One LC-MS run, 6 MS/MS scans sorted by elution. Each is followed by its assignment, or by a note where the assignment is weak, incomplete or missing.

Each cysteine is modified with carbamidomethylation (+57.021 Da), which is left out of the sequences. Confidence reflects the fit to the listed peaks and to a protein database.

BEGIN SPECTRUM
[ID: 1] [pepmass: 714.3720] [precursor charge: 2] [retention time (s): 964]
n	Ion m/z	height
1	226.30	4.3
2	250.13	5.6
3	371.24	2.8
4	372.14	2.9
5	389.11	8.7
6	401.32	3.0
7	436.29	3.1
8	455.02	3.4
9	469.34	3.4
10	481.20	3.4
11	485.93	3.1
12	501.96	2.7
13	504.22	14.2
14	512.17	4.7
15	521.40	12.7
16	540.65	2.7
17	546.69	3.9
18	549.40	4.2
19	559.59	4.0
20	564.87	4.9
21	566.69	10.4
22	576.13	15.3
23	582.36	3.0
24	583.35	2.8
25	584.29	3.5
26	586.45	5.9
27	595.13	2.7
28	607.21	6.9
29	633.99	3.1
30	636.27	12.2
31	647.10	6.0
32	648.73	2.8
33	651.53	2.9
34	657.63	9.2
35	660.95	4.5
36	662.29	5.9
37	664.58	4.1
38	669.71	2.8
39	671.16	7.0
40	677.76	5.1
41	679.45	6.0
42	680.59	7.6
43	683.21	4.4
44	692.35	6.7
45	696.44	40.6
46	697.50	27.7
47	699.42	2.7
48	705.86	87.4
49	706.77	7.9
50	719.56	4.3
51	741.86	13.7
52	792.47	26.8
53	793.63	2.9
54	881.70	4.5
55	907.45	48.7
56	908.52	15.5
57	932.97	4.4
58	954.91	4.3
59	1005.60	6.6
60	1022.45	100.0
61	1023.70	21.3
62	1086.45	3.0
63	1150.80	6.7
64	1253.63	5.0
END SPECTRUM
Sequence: NYKN(deam)DKNYLVR (confident, 98%)
Assignments: 250.13 is a2, 389.11 is b3-NH3, 504.22 is b4-NH3, 521.40 is b4 or b8 2+, 576.13 is y9 2+, 636.27 is b5, 657.63 is y10 2+, 792.47 is y6, 793.63 is y6 M+1, 907.45 is y7, 908.52 is y7 M+1, 1022.45 is y8, 1253.63 is b10

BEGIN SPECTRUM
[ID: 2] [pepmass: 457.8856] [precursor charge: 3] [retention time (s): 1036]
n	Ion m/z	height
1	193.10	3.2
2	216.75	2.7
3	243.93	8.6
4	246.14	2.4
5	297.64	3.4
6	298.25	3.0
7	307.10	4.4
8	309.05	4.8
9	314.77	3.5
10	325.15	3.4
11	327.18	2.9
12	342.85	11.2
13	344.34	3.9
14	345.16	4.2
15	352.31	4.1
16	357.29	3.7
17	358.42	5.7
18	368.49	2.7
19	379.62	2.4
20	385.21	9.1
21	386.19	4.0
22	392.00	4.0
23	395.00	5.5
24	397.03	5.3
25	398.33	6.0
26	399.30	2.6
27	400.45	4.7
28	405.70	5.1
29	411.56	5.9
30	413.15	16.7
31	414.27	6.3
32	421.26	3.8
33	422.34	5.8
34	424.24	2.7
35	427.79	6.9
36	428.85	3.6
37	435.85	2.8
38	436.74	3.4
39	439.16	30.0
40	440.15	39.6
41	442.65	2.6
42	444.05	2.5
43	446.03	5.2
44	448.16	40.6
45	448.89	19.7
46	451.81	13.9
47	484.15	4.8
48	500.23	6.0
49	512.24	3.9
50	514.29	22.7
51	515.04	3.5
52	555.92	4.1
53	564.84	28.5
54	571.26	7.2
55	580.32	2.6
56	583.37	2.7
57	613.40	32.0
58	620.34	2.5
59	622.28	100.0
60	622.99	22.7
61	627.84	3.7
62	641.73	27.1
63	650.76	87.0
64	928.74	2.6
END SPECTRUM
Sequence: AGDTVS(fo)EIADTHK (leaning, 80%)
Assignments: 243.93 is b3, 342.85 is y6 2+, 345.16 is b4, 385.21 is y3, 444.05 is b5, 451.81 is p-H2O 3+, 500.23 is y4, 514.29 is y9 2+, 564.84 is y10 2+, 571.26 is y5, 613.40 is b12 2+, 622.28 is y11 2+, 641.73 is y12-H2O 2+, 650.76 is y12 2+

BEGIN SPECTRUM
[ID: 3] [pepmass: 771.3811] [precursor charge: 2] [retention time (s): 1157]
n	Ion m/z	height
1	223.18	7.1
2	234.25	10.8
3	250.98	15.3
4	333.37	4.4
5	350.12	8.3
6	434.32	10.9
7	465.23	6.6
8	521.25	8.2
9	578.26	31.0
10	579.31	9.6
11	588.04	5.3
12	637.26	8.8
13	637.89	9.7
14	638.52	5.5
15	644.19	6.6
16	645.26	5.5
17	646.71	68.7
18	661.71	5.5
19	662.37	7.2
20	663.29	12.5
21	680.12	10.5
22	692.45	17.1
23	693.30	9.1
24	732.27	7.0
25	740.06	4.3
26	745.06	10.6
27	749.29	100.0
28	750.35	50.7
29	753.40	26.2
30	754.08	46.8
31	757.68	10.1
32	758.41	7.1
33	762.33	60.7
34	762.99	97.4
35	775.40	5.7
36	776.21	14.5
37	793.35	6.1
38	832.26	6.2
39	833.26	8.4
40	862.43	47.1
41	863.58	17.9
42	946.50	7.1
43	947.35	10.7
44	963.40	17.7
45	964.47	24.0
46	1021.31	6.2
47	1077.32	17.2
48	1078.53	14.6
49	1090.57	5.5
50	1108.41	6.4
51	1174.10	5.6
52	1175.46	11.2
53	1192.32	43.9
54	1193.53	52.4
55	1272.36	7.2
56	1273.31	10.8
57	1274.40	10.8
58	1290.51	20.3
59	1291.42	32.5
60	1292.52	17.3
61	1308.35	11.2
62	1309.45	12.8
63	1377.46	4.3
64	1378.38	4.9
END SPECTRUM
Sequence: SYVN(deam)NTLGNGSTVSK (leaning, 80%) or SYVNN(deam)TLGNGSTVSK (doubtful, 15%)
The peaks do not settle the modification site.
Assignments, taking the likeliest candidate: 223.18 is a2, 234.25 is y2, 250.98 is b2, 333.37 is y3, 350.12 is b3, 434.32 is y4, 465.23 is b4, 521.25 is y5, 578.26 is y6, 637.26 is y13-H2O 2+, 646.71 is y13 2+, 662.37 is b6-H2O, 663.29 is b6-NH3, 680.12 is b6, 692.45 is y7, 693.30 is y7 M+1, 732.27 is y8-NH3, 749.29 is y8, 750.35 is y8 M+1, 762.33 is p-H2O 2+, 775.40 is b7-H2O, 776.21 is b7-NH3, 793.35 is b7, 832.26 is b8-H2O, 833.26 is b8-NH3, 862.43 is y9, 863.58 is y9 M+1, 947.35 is b9-NH3, 963.40 is y10, 964.47 is b9, 1021.31 is b10, 1077.32 is y11, 1090.57 is b11-H2O, 1108.41 is b11, 1175.46 is y12-NH3, 1192.32 is y12, 1290.51 is b13-H2O, 1291.42 is y13, 1292.52 is y13 M+1, 1308.35 is b13, 1377.46 is b14-H2O, 1378.38 is b14-NH3

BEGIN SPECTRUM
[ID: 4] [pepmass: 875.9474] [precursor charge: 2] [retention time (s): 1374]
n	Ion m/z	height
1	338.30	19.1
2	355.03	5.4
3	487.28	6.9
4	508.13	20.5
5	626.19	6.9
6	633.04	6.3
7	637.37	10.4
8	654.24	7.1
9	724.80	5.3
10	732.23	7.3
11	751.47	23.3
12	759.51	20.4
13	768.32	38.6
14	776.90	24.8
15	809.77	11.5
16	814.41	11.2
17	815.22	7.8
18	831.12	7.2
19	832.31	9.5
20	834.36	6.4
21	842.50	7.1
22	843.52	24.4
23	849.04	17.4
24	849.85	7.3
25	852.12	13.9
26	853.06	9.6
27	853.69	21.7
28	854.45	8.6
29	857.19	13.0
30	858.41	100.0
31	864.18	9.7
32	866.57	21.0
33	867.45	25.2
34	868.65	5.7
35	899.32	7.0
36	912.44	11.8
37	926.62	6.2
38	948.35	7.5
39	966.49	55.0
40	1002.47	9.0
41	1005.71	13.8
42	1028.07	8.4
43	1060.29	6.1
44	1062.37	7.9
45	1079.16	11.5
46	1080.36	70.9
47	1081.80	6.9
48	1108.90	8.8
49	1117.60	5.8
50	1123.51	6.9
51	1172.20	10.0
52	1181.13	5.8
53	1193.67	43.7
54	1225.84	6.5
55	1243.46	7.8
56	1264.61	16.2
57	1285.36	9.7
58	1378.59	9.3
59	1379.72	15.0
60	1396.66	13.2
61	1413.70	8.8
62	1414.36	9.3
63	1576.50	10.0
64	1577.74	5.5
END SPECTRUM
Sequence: VVSSNALNNTNEGLYR (confident, 99%)
Cleavage: one end was not made by the enzyme
Assignments: 338.30 is y2, 355.03 is b4-H2O, 487.28 is b5, 508.13 is y4, 633.04 is y11 2+, 637.37 is y5, 654.24 is b7-NH3, 751.47 is y6, 768.32 is b8-NH3 or y14-H2O 2+, 776.90 is y14 2+, 834.36 is y7-H2O, 899.32 is b9, 948.35 is y8-H2O, 966.49 is y8, 1062.37 is y9-H2O, 1080.36 is y9, 1193.67 is y10, 1243.46 is b12, 1264.61 is y11, 1378.59 is y12, 1396.66 is b14-NH3, 1413.70 is b14

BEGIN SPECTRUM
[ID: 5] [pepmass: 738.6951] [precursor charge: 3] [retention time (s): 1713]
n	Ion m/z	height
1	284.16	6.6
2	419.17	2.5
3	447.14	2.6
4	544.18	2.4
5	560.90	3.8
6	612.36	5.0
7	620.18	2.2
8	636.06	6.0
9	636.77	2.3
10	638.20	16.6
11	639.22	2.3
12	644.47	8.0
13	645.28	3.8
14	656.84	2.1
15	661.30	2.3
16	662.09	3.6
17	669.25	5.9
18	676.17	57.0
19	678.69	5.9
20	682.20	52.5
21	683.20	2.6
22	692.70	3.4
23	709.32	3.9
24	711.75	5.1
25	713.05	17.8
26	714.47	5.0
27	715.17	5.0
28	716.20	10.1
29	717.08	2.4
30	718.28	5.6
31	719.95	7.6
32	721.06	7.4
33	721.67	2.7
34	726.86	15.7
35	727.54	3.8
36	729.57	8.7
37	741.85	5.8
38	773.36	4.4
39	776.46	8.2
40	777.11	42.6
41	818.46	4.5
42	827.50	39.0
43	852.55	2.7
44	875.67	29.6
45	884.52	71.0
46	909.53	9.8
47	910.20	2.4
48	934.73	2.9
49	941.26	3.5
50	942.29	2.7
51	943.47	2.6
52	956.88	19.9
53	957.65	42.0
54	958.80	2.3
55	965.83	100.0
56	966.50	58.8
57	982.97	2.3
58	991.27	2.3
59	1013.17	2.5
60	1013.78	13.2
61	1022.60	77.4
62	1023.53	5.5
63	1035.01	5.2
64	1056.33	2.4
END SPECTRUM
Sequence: GIIYNTAGSNYNFKYM(ox)S(fo)VK (doubtful, 30%)
Assignments: 284.16 is b3, 447.14 is b4, 612.36 is y9 2+, 644.47 is y16 3+ or b6-H2O, 682.20 is y17 3+, 713.05 is y11 2+, 773.36 is b8-NH3, 777.11 is y13 2+, 827.50 is y14 2+, 875.67 is y15-H2O 2+, 884.52 is y15 2+, 956.88 is y16-H2O 2+, 965.83 is y16 2+, 1013.78 is y17-H2O 2+ or y17-NH3 2+, 1022.60 is y17 2+

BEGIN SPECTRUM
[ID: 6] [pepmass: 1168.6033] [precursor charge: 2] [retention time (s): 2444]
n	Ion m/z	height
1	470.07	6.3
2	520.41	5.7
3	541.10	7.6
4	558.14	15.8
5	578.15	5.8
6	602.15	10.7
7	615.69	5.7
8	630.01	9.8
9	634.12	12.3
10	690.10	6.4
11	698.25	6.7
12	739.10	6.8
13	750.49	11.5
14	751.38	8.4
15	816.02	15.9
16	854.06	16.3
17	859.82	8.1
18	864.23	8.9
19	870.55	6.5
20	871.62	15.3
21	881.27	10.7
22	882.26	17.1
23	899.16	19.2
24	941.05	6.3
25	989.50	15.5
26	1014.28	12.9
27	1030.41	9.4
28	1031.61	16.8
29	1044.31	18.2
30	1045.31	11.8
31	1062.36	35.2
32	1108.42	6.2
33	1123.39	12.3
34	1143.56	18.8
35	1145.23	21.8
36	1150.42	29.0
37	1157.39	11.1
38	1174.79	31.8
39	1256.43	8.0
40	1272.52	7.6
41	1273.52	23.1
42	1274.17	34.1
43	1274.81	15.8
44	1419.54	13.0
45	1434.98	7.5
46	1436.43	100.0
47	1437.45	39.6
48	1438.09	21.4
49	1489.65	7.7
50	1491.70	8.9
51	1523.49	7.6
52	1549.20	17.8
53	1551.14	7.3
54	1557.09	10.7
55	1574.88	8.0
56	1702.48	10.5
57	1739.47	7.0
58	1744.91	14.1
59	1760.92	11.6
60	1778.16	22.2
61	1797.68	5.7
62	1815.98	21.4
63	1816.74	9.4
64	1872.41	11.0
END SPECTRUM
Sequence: ASDGNIDLIYVGQNLQ(deam)IGGSATK isolated at M+1 (leaning, 70%) or ASDGNIDLIYVGQ(deam)NLQIGGSATK isolated at M+1 (doubtful, 15%)
Assignments, taking the likeliest candidate: 520.41 is y6, 541.10 is b6-NH3, 558.14 is b6, 881.27 is b9-H2O, 882.26 is b9-NH3, 899.16 is b9, 989.50 is y10, 1031.61 is y20 2+, 1044.31 is b10-H2O, 1062.36 is b10, 1143.56 is b11-H2O, 1174.79 is y12, 1273.52 is y13, 1436.43 is y14, 1437.45 is y14 M+1, 1760.92 is y17-NH3, 1797.68 is b17-H2O, 1815.98 is b17

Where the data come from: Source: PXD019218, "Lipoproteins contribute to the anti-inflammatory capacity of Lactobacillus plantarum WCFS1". The biological source of the sample is Lactiplantibacillus plantarum WCFS1. Lactobacillus plantarum WCFS1 wild type and its lgt (prolipoprotein diacylglyceryl transferase) deletion mutant were compared by proteomics of culture supernatant proteins. The aim was to see how loss of lipoprotein acylation changes the secreted proteins, including release of lipoproteins. Sample details: strain: WCFS1; material: culture supernatant proteins; medium: chemically defined medium; extract: TCA precipitation, SDS-PAGE gel slices; genotype: lgt deletion mutant; fraction: gel slice 1. Protease for the digest: trypsin. Data were collected with CID fragmentation on LTQ Orbitrap. Expect fragment mass errors of up to 0.5 m/z.